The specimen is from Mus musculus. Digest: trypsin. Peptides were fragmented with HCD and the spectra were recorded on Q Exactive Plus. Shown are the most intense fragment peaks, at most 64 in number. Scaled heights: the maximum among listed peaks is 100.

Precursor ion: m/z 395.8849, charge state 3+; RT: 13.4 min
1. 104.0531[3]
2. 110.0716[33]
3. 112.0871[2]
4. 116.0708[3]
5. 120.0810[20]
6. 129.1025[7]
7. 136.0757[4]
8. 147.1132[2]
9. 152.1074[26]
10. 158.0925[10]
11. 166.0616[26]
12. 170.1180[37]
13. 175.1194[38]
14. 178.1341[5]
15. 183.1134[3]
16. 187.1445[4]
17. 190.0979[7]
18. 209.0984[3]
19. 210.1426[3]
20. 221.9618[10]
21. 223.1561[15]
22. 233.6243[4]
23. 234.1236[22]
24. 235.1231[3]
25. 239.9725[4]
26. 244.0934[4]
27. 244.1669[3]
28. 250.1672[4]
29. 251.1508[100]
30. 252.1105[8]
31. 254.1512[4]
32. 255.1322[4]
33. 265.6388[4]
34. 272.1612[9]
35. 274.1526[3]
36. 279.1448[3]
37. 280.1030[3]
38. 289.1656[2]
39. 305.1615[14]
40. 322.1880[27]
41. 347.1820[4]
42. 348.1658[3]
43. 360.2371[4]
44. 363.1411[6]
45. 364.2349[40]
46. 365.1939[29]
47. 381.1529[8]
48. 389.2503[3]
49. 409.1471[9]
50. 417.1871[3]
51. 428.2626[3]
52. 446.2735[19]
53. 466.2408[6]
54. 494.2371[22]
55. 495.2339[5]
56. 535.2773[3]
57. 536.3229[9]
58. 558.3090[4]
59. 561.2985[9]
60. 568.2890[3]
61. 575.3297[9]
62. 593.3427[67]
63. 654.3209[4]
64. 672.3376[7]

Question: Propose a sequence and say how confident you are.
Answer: LHNEVGK[+86.0368]FR
ID confidence: 90%

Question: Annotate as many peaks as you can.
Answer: 110.0716 (immonium H) | 112.0871 (immonium R-NH3) | 120.0810 (immonium F) | 158.0925 (y1-NH3) | 175.1194 (y1) | 223.1561 (a2) | 244.0934 (NE internal) | 244.1669 (GK[+86.0368]-CO internal) | 251.1508 (b2) | 252.1105 (HN internal) | 272.1612 (GK[+86.0368] internal) | 305.1615 (y2-NH3) | 322.1880 (y2) | 347.1820 (b3-H2O) | 348.1658 (b3-NH3) | 363.1411 (HNE-H2O internal) | 365.1939 (b3) | 381.1529 (HNE internal) | 466.2408 (a4) | 494.2371 (b4) | 536.3229 (y3) | 575.3297 (y4-H2O) | 593.3427 (y4)

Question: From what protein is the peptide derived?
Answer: ADP-ribosylation factor-binding protein GGA3 (Gga3, Q8BMI3), residues 80 to 88.

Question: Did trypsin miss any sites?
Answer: Zero missed sites.

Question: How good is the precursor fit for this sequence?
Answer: The calculated value is m/z 395.8840, and the resulting error is +2.2 ppm.